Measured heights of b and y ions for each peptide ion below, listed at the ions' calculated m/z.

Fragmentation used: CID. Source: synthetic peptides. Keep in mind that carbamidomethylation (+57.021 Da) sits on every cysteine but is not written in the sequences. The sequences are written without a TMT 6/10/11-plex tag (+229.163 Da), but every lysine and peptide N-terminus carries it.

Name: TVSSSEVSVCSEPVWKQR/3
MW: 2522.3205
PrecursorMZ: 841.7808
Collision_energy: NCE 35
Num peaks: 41
303.18 5 y(2)
330.72 2 y(3)^2+
331.22 7 b(1)
423.76 7 y(4)^2+
430.29 11 b(2)
473.30 4 y(5)^2+
517.32 7 b(3)
521.82 48 y(6)^2+
586.34 7 y(7)^2+
604.35 10 b(4)
629.86 10 y(8)^2+
660.44 12 y(3)
691.38 12 b(5)
709.87 13 y(9)^2+
759.41 12 y(10)^2+
802.92 25 y(11)^2+
820.42 100 b(6)
846.51 9 y(4)
852.46 14 y(12)^2+
916.98 7 y(13)^2+
919.49 29 b(7)
945.58 6 y(5)
960.50 5 y(14)^2+
1004.01 14 y(15)^2+
1006.53 19 b(8)
1042.64 60 y(6)
1047.53 30 y(16)^2+
1097.06 12 y(17)^2+
1105.59 10 b(9)
1111.08 12 b(16)^2+
1171.68 8 y(7)
1175.11 20 b(17)^2+
1258.71 17 y(8)
1265.62 3 b(10)
1352.66 3 b(11)
1418.74 16 y(9)
1481.70 12 b(12)
1517.81 3 y(10)
1604.84 5 y(11)
1677.82 2 b(14)
1703.91 1 y(12)

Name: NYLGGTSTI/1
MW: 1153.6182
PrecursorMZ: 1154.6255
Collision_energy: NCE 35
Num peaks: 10
344.21 16 b(1)
507.28 71 b(2)
620.36 100 b(3)
648.36 2 y(7)
677.38 53 b(4)
734.40 46 b(5)
811.42 5 y(8)
835.45 92 b(6)
922.48 80 b(7)
1023.53 87 b(8)

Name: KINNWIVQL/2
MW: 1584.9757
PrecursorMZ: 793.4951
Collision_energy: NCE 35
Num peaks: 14
260.16 1 y(2)
359.23 1 y(3)
464.80 6 b(4)^2+
557.84 38 b(5)^2+
587.43 4 b(1)
614.38 82 b(6)^2+
663.92 97 b(7)^2+
700.51 3 b(2)
727.95 100 b(8)^2+
814.56 2 b(3)
928.60 3 b(4)
1114.68 7 b(5)
1227.76 16 b(6)
1326.83 13 b(7)

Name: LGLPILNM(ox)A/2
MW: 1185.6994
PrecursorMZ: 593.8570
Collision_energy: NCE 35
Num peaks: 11
237.09 15 y(2)
343.25 3 b(1)
351.13 35 y(3)
464.22 56 y(4)
513.36 88 b(3)
577.30 3 y(5)
674.35 68 y(6)
723.50 100 b(5)
836.58 71 b(6)
844.46 3 y(8)
950.62 32 b(7)

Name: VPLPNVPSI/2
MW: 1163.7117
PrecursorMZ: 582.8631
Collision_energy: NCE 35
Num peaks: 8
219.13 2 y(2)
316.19 63 y(3)
329.24 2 b(1)
539.38 4 b(3)
626.35 3 y(6)
750.47 1 b(5)
836.49 3 y(8)
849.54 100 b(6)

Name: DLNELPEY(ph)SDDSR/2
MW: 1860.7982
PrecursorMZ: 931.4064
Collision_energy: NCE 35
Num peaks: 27
262.15 9 y(2)
345.20 20 b(1)
377.18 13 y(3)
458.28 11 b(2)
476.16 1 y(7)^2+
492.20 1 y(4)
572.32 32 b(3)
579.24 3 y(5)
645.75 2 y(10)^2+
701.37 68 b(4)
702.77 17 y(11)^2+
759.31 2 y(12)^2+
814.45 100 b(5)
822.27 16 y(6)
911.50 5 b(6)
951.31 4 y(7)
1040.55 16 b(7)
1048.36 82 y(8)
1161.45 28 y(9)
1283.58 5 b(8)
1290.49 2 y(10)
1370.61 2 b(9)
1404.53 10 y(11)
1485.63 17 b(10)
1517.62 12 y(12)
1600.66 42 b(11)
1687.69 3 b(12)

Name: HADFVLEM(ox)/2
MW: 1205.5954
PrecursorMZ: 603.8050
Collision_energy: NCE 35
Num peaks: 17
295.10 21 y(2)
350.68 4 b(4)^2+
367.23 2 b(1)
400.22 21 b(5)^2+
408.18 36 y(3)
438.27 3 b(2)
456.76 23 b(6)^2+
507.25 17 y(4)
521.28 79 b(7)^2+
553.29 11 b(3)
654.32 4 y(5)
700.36 15 b(4)
769.34 1 y(6)
799.43 100 b(5)
840.38 1 y(7)
912.51 96 b(6)
1041.56 59 b(7)